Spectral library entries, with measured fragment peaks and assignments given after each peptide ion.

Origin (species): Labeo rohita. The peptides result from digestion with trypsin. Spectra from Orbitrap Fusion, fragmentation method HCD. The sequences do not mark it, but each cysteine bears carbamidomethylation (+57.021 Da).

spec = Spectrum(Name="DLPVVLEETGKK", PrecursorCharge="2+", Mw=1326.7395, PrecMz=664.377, peak_list=[(1099.617, 0.46, "y10"), (1002.578, 0.18, "y9"), (907.410, 0.15), (903.500, 0.55, "y8"), (861.442, 0.14), (841.394, 0.25), (824.415, 0.14), (804.439, 0.41, "y7"), (754.346, 0.14), (691.356, 0.16, "y6"), (656.335, 0.11), (550.317, 1.00, "y10^2"), (503.766, 0.12), (495.188, 0.11), (483.146, 0.09), (326.170, 0.20, "b3"), (296.196, 0.17, "PVV internal"), (284.159, 0.14), (260.643, 0.09), (242.147, 0.09), (240.131, 0.10), (237.121, 0.12), (230.112, 0.15), (229.116, 0.12, "b2"), (212.103, 0.11), (207.473, 0.09), (201.122, 0.60, "a2"), (199.104, 0.08), (197.127, 0.45), (187.106, 0.10), (185.162, 0.08), (175.118, 0.24), (173.483, 0.60), (173.464, 0.71), (171.075, 0.18), (169.132, 0.36), (159.090, 0.13), (147.111, 0.29, "y1"), (143.080, 0.11), (136.074, 0.83), (135.796, 0.06), (133.059, 0.07), (130.084, 0.15, "y1-NH3"), (129.101, 0.46, "y1-H2O"), (120.079, 0.33), (115.085, 0.11), (110.070, 0.23), (104.175, 0.05), (102.054, 0.11, "imm. E"), (101.070, 0.10)])
How sure: 99%

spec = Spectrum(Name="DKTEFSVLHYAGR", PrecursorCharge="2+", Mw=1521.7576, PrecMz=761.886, peak_list=[(1279.618, 0.53, "y11"), (1178.584, 0.35, "y10"), (1049.544, 0.53, "y9"), (993.510, 0.16), (978.491, 0.23), (957.406, 0.15), (902.477, 0.61, "y8"), (827.394, 0.14), (815.439, 0.24, "y7"), (793.360, 0.13), (752.873, 0.34, "p-H2O^2"), (744.367, 0.14), (730.399, 0.24), (716.380, 0.52, "y6"), (640.318, 0.19, "y11^2"), (631.832, 0.12), (603.291, 0.51, "y5"), (575.019, 0.12), (503.280, 0.17), (474.215, 0.20, "b4"), (466.238, 0.18, "y4"), (398.715, 0.22), (394.692, 0.12), (387.186, 0.15), (345.172, 0.11, "b3"), (303.174, 0.14, "y3"), (256.523, 0.11), (252.171, 0.12), (244.127, 0.29, "b2"), (243.133, 0.18), (242.153, 0.11), (226.116, 0.22, "b2-H2O"), (215.503, 0.12), (215.136, 0.20), (209.093, 0.11), (188.099, 0.10), (182.286, 0.12), (175.117, 0.19, "y1"), (173.473, 1.00), (160.421, 0.10), (157.215, 0.12), (156.786, 0.10), (147.112, 0.15), (145.157, 0.09), (136.074, 0.56, "imm. Y"), (129.101, 0.55), (127.085, 0.17), (117.912, 0.07), (117.415, 0.08), (101.933, 0.07), (101.070, 0.08)])
How sure: 99%

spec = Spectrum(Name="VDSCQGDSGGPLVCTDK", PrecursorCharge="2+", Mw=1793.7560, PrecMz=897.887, peak_list=[(1316.553, 0.09), (1205.535, 0.48, "y12"), (1148.517, 0.10, "y11"), (1033.488, 0.21, "y10"), (963.338, 0.06, "b10"), (946.455, 0.21, "y9"), (890.413, 0.07), (889.425, 0.16), (833.409, 0.06), (832.416, 0.16, "y7"), (658.786, 0.06, "y13-NH3^2"), (622.281, 0.19, "y5"), (613.616, 0.06), (523.214, 0.64, "y4"), (461.158, 0.06), (369.888, 0.06), (363.185, 0.13, "y3"), (301.149, 0.07), (289.095, 0.07, "CQ internal"), (288.551, 0.05), (262.137, 0.10, "y2"), (215.101, 0.08, "b2"), (206.475, 0.06), (204.084, 0.06), (173.475, 1.00), (147.111, 0.04, "y1"), (138.053, 0.05), (133.042, 0.04, "imm. C(cam)"), (129.100, 0.07, "y1-H2O"), (102.321, 0.03), (101.070, 0.04, "imm. Q")])
How sure: 99%